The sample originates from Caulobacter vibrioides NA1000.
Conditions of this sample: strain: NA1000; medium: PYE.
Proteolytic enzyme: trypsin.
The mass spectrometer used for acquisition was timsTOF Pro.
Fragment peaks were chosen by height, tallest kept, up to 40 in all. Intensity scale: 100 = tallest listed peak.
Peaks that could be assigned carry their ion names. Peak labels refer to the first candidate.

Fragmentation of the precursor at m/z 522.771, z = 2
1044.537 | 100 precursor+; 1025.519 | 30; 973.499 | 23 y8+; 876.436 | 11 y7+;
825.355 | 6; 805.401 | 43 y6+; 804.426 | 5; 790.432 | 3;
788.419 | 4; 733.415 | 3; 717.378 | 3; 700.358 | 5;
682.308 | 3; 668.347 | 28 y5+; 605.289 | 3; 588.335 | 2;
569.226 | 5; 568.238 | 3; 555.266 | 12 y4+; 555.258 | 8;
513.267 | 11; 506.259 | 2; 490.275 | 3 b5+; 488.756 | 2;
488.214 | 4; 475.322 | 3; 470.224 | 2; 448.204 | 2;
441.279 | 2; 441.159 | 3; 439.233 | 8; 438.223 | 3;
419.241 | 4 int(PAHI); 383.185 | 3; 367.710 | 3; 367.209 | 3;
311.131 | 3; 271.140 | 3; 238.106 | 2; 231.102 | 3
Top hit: APAHIDQHR, 98%
Modifications: none
Theoretical neutral mass: 1043.5261 Da
Measured neutral mass: 1043.527 Da